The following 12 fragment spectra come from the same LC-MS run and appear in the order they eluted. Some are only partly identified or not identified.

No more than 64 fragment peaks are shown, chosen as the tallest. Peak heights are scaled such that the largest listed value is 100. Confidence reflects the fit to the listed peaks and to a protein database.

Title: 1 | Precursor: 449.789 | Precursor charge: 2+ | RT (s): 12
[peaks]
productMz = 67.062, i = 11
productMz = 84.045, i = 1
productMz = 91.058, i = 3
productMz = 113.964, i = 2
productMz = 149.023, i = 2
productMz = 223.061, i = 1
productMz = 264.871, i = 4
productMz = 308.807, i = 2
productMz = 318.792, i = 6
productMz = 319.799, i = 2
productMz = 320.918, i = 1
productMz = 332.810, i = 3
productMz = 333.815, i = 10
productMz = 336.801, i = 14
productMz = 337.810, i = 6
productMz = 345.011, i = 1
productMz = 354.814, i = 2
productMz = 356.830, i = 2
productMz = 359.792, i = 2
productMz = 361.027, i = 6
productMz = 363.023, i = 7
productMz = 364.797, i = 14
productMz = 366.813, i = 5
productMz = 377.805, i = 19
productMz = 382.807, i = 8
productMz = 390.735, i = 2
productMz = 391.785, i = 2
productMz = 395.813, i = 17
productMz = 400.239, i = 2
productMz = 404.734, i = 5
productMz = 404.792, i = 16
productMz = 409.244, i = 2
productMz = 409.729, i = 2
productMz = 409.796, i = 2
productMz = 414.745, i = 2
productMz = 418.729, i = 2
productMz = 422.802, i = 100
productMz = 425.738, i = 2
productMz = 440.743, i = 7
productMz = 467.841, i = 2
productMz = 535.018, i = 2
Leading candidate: unknown
Neutral mass: 897.563 Da

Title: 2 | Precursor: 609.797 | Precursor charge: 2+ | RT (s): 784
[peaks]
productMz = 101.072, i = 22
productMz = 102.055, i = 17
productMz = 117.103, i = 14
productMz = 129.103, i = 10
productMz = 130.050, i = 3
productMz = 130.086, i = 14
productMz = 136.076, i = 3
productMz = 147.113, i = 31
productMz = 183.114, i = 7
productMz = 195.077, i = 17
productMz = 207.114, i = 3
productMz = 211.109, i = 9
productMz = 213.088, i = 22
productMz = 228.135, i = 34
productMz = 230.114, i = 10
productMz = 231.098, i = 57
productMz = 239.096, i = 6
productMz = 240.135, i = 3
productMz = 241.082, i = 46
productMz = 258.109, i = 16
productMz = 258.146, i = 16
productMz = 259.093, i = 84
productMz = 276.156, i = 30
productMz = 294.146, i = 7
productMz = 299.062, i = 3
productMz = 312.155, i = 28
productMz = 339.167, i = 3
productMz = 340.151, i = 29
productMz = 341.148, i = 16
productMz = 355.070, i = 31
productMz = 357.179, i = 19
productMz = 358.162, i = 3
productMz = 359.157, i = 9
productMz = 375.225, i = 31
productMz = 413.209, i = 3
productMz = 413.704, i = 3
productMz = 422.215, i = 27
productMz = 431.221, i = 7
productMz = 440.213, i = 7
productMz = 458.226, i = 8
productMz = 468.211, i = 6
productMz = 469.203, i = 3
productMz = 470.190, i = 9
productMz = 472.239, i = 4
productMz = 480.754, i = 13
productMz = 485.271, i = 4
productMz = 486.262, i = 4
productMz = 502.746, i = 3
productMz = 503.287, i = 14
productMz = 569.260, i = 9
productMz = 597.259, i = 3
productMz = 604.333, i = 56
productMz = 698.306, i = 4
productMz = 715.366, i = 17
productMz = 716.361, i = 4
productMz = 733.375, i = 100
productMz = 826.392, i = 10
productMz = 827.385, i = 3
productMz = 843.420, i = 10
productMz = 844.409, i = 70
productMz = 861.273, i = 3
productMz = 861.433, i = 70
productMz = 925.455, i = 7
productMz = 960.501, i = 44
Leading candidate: EEPSQSVSVEK [50%]
Neutral mass: 1217.579 Da
Assignments: imm(Q) = 101.07, a1 = 102.06, y1-H2O = 129.10, y1-NH3 = 130.09, y1 = 147.11, a2 = 231.10, b2-H2O = 241.08, y2-H2O = 258.15, b2 = 259.09, y2 = 276.16, y3 = 375.23, y9-NH3++ = 472.24, y9++ = 480.75, y9 = 960.50

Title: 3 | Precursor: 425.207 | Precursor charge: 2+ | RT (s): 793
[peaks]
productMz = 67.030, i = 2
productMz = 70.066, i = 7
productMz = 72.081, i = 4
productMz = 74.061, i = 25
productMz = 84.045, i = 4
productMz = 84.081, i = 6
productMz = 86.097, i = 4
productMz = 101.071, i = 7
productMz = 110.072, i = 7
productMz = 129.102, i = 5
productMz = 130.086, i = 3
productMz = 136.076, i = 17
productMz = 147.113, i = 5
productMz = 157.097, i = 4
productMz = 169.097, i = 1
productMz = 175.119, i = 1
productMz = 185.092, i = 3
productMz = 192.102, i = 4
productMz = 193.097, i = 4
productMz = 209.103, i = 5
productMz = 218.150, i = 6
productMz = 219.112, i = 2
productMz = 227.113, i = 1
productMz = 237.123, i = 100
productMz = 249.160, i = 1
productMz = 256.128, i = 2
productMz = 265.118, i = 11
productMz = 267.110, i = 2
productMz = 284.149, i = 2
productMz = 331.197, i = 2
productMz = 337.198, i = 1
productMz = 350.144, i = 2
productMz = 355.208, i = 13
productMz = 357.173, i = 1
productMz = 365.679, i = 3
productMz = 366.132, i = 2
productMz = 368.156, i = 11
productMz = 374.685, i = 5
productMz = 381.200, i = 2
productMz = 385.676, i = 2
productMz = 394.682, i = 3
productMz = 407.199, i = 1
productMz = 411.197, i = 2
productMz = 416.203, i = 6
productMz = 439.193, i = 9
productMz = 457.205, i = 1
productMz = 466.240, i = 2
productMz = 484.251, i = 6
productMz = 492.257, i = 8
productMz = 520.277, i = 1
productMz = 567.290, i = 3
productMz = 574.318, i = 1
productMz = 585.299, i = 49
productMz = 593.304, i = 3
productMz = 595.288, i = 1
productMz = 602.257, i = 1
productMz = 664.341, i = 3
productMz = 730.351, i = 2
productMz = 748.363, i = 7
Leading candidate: TEHTYAK [55%]
Neutral mass: 848.399 Da
Assignments: a1 = 74.06, imm(E-H2O) = 84.05, imm(K-NH3) = 84.08, imm(H) = 110.07, y1-H2O = 129.10, y1-NH3 = 130.09, imm(Y) = 136.08, y1 = 147.11, y2 = 218.15, b3-H2O = 350.14, y6-H2O++ = 365.68, b3 = 368.16, y6++ = 374.69, prec-H2O++ = 416.20, y6-H2O = 730.35, y6 = 748.36

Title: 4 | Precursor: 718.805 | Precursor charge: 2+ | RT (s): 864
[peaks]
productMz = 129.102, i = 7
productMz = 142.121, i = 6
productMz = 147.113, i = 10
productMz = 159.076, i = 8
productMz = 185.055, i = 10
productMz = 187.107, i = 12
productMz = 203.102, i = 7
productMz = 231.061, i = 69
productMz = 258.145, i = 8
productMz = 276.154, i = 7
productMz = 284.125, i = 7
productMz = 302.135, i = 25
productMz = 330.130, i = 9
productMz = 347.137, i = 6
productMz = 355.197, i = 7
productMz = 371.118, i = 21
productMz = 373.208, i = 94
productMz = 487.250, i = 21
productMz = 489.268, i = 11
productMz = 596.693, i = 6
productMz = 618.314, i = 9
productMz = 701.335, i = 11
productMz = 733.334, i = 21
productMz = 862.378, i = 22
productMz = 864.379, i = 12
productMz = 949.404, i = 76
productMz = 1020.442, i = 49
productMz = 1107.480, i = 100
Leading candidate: unidentified
Neutral mass: 1435.595 Da

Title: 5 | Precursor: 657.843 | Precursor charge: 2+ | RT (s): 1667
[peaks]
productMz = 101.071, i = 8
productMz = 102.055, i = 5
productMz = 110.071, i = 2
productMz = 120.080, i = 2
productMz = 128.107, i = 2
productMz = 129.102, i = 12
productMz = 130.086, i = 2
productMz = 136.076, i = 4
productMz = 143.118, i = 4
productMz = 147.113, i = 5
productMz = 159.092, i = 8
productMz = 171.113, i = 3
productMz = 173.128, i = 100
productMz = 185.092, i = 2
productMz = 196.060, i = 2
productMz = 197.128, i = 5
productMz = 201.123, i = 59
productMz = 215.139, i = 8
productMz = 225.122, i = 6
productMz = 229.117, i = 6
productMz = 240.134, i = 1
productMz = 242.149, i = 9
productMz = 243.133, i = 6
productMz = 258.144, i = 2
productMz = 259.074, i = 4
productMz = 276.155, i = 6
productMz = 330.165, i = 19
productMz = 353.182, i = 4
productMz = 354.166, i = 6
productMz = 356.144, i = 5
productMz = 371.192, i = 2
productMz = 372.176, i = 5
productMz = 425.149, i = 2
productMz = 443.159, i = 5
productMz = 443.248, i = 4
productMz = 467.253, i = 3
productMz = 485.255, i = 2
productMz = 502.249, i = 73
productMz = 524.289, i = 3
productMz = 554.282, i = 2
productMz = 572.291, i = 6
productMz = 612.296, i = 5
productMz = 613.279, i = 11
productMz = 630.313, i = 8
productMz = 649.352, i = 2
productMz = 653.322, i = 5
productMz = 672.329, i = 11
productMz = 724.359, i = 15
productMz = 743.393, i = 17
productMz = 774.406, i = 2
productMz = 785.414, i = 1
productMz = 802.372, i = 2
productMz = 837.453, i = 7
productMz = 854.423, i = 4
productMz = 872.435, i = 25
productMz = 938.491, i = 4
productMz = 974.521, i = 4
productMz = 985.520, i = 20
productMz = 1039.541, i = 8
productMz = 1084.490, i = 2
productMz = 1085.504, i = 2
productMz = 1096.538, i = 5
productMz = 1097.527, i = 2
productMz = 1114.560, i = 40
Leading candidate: unidentified
Neutral mass: 1313.671 Da

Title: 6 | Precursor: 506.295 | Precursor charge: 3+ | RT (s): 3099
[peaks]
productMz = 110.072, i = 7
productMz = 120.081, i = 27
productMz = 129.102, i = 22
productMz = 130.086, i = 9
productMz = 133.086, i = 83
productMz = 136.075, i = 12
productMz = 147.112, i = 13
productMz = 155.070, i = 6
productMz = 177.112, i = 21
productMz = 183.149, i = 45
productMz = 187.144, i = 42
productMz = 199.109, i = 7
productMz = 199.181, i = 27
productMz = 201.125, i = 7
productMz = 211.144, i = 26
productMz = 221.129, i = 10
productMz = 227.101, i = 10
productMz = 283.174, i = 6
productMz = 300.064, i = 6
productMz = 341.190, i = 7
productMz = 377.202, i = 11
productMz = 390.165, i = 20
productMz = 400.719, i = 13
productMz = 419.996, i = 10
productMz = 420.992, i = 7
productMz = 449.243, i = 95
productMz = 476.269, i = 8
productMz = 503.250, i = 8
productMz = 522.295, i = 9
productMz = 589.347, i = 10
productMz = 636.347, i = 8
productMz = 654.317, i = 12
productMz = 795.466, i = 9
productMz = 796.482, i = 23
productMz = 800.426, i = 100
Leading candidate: no peptide assigned
Neutral mass: 1515.863 Da

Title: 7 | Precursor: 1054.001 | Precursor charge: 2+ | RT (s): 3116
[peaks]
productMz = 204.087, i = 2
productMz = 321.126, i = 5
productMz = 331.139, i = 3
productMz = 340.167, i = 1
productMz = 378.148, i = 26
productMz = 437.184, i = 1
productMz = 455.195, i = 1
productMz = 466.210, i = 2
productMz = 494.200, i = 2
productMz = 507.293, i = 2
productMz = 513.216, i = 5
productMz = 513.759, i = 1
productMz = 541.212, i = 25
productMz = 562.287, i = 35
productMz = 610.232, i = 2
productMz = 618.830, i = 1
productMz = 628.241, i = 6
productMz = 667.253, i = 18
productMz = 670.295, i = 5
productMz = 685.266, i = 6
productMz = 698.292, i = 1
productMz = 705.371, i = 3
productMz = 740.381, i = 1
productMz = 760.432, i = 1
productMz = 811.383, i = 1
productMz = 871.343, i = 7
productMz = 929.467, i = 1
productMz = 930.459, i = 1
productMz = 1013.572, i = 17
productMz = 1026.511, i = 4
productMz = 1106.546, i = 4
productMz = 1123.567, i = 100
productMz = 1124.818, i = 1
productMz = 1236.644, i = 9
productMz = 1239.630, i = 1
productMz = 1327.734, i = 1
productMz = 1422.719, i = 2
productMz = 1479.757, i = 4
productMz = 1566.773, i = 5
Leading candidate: none found
Neutral mass: 2105.987 Da

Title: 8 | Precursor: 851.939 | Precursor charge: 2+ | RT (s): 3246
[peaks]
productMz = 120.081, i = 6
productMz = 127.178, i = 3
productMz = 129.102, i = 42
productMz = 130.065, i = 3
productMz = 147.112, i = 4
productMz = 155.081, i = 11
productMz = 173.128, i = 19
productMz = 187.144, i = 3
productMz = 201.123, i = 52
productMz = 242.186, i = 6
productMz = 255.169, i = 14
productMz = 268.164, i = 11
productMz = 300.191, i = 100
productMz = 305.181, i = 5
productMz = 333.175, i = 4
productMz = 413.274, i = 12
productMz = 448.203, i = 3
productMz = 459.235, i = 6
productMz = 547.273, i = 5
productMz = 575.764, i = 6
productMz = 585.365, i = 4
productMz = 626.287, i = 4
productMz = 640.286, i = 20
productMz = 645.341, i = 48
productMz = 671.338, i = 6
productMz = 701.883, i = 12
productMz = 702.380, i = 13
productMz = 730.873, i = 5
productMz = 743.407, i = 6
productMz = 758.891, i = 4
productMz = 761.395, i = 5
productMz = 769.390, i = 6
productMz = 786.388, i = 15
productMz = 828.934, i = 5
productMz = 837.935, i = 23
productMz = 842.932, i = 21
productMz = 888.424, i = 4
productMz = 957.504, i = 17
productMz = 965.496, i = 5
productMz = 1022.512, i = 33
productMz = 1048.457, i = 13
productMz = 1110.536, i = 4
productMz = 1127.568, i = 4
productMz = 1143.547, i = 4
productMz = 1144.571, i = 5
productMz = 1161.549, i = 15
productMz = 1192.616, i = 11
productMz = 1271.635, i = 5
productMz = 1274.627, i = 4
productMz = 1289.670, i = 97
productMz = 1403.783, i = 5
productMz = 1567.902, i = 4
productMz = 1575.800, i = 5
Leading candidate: no peptide assigned
Neutral mass: 1701.863 Da
A peptide near this m/z would explain some peaks: SLVLPGIGGFTIVDGEK, 2+, precursor 851.48. Ions: y1 = 147.11, b2 = 201.12, b3 = 300.19, y3 = 333.18, b4 = 413.27, y4 = 448.20, y5 = 547.27, y9 = 965.50, y10 = 1022.51, y12 = 1192.62, y13 = 1289.67

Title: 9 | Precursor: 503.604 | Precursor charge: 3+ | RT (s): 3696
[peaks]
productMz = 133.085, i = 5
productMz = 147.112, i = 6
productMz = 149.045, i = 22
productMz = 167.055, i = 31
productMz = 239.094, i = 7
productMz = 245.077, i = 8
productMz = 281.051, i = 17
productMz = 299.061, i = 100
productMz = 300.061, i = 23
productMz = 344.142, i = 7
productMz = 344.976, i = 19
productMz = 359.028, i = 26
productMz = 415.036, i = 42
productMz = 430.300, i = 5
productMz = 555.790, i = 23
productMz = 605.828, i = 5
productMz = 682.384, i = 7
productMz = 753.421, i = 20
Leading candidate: EGLVDEIAHDLGLK [90%]
Modifications: none
Matched intensity: 16%
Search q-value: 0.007
Protein match: Nuclear protein localization protein 4 homolog (NEZAVI_LOCUS6651, A0A9P0MMQ8)
Neutral mass: 1507.790 Da
Assignments: y1 = 147.11, y4 = 430.30, y10++ = 555.79, y6 = 682.38, y7 = 753.42

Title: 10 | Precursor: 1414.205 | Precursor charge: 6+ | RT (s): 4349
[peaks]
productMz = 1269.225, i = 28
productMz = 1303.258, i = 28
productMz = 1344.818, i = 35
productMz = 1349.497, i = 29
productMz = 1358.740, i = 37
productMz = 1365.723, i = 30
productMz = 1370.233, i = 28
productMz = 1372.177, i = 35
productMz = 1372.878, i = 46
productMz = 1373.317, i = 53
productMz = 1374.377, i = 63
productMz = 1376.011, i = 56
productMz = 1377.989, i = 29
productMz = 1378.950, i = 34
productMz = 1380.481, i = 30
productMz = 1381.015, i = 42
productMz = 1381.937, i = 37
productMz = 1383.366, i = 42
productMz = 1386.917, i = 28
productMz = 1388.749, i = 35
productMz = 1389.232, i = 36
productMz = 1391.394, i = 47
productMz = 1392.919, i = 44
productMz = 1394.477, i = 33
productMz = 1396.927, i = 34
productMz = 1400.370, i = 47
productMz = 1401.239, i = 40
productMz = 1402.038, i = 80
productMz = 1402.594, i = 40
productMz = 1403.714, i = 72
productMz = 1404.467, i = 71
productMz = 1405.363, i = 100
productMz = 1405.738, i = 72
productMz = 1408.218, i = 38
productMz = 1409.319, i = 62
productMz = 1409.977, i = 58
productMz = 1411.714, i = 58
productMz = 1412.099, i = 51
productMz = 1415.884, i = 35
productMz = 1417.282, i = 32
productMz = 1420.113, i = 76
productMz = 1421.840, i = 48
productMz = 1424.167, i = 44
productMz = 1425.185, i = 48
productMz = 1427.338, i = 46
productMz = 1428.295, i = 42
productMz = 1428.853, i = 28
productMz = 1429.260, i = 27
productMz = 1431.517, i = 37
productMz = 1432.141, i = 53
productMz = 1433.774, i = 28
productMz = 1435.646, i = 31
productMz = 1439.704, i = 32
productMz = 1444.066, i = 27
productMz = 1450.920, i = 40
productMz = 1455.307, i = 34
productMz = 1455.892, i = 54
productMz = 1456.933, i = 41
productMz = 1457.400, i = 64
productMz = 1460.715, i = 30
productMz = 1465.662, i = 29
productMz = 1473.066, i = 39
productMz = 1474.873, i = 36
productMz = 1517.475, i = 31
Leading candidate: unknown
Neutral mass: 8479.186 Da

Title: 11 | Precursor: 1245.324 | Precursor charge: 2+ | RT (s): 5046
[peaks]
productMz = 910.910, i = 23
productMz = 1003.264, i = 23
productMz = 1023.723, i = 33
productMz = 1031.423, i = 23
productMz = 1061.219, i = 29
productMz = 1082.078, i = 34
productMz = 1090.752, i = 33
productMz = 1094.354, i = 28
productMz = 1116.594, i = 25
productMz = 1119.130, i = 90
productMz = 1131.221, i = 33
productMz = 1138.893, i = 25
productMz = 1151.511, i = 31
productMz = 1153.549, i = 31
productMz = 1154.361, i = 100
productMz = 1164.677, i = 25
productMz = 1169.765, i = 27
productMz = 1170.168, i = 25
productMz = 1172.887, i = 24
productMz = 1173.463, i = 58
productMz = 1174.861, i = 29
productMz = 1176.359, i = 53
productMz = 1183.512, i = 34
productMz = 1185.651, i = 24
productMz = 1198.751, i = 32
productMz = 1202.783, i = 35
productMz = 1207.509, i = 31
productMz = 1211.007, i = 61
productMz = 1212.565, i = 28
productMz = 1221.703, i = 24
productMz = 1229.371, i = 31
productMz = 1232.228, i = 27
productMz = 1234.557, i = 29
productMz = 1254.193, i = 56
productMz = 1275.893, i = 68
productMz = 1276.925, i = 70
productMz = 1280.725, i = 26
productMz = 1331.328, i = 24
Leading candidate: no reliable match
Neutral mass: 2488.633 Da

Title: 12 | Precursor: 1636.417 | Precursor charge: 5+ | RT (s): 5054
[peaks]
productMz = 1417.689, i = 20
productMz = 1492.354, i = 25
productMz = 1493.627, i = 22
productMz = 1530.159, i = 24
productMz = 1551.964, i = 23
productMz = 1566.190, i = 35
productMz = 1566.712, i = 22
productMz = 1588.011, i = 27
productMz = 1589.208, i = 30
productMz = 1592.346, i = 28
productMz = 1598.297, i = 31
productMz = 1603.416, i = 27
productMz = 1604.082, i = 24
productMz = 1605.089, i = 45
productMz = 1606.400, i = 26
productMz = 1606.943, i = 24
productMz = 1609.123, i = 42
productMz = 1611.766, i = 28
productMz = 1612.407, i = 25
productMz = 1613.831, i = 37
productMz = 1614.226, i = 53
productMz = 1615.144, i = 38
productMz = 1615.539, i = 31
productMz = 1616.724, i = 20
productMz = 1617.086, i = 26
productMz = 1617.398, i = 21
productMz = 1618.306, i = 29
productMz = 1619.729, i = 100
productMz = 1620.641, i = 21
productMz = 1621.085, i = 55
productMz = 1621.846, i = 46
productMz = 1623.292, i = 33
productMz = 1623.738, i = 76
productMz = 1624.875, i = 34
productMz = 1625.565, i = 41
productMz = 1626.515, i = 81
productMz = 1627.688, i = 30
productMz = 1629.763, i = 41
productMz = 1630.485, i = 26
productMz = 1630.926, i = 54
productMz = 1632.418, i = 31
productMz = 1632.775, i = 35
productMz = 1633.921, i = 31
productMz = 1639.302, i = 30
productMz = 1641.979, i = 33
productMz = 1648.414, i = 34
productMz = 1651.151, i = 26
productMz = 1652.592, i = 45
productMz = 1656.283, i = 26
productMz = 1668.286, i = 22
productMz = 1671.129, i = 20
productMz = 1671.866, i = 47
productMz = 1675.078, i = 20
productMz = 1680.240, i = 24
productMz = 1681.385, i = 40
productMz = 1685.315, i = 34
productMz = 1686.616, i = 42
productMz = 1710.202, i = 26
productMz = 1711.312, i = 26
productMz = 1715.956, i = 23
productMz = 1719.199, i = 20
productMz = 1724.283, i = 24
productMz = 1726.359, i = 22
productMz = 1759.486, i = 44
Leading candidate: none found
Neutral mass: 8177.049 Da

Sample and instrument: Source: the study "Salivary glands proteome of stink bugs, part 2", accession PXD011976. The sample was sourced from Nezara viridula. Experimental condition: material: salivary glands; sex and stage: mature female; extract: soluble protein extract, trypsin digest. Protein cleavage by trypsin. Acquisition was done on Q Exactive Plus.